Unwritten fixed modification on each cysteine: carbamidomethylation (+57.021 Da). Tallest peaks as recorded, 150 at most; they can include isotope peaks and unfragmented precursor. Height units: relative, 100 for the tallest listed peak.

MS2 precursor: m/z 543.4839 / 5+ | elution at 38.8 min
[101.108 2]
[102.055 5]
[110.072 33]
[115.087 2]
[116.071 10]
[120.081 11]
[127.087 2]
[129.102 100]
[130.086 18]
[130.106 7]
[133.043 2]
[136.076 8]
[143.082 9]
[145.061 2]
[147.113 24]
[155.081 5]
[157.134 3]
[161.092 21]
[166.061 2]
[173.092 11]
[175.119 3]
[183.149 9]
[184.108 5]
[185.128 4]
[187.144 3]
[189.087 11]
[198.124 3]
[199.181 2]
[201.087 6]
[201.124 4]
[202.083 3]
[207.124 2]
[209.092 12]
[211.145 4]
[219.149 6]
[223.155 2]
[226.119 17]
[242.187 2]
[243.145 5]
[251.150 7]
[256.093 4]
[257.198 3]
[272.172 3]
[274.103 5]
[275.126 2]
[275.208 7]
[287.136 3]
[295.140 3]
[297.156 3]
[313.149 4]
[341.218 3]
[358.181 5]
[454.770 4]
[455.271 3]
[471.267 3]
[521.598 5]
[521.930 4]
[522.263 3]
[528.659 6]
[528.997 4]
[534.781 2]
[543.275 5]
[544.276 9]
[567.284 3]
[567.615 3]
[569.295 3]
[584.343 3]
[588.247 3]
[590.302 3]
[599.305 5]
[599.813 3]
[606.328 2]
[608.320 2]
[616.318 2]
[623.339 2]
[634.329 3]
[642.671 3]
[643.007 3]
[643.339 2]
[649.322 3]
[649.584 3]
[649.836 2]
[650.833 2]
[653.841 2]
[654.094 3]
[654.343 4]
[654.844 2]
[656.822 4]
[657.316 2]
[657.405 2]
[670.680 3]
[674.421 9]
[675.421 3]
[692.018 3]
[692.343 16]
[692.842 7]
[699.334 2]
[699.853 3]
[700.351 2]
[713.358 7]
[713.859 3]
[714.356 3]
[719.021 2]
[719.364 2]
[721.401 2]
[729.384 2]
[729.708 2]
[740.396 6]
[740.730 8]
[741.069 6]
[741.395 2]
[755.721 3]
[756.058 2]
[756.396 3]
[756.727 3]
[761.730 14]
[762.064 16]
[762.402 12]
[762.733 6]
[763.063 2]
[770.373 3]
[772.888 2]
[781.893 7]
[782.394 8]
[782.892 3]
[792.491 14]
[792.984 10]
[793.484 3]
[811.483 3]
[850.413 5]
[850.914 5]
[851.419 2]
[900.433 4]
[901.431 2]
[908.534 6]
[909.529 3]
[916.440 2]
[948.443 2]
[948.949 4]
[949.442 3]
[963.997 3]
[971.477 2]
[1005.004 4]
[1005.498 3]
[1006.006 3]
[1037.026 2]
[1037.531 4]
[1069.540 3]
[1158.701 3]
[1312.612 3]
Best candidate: TSNKPLM(ox)IIHHLDECPHSQALKK
Estimated confidence: confident
Modified residues: oxidation on M7 | Chemical formula: C117H193N35O35S2 | Theoretical neutral mass: 2712.3840 Da | Error: -0.3 ppm | Backbone bonds with an ion: 16 of 22
Interpreted peaks: y1 +K = 147.113; y2 +K = 275.208; y6 = 674.421; y7 +H = 811.483; y8 +P = 908.534; y8^2+ = 454.770; y9^2+ +C = 534.781; y10^2+ +E = 599.305; y11^2+ +D = 656.822; y12^2+ +L = 713.358; y13^2+ +H = 781.893; y13^3+ = 521.598; y14^2+ +H = 850.413; y14^3+ = 567.284; y16^3+ +II = 642.671; y17^2+ +M(ox) = 1037.026; y18^3+ +L = 729.384; y19^3+ +P = 761.730; b2 +TS = 189.087; y1-18 = 129.102; y1-17 = 130.086; y2-18 = 257.198; y10-18^2+ = 590.302; y13-18^2+ = 772.888; a2 = 161.092; int. SQA = 287.136; int. PLM(ox) = 358.181; int. PLM(ox)I = 471.267; int. PHSQAL = 634.329; immonium K = 101.108; immonium E = 102.055; immonium H = 110.072; immonium C(cam) = 133.043; y1-18 isotope = 130.106; y8^2+ isotope = 455.271; y13^3+ isotope = 521.930; y13^3+ 2nd isotope = 522.263; y14^3+ isotope = 567.615; y16^3+ isotope = 643.007; y16^3+ 2nd isotope = 643.339; y6 isotope = 675.421; y12^2+ isotope = 713.859; y12^2+ 2nd isotope = 714.356; y19^3+ isotope = 762.064; y19^3+ 2nd isotope = 762.402; y19^3+ 3rd isotope = 762.733; y13^2+ isotope = 782.394; y13^2+ 2nd isotope = 782.892; y14^2+ isotope = 850.914; y14^2+ 2nd isotope = 851.419; y17^2+ isotope = 1037.531

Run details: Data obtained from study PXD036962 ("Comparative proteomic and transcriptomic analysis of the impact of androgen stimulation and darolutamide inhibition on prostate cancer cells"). The sample analysed here came from Homo sapiens. The sample: strain: VCaP; material: prostate cancer cell line. Digestion enzyme: trypsin. Peptides were fragmented with HCD and the spectra were recorded on Q Exactive Plus.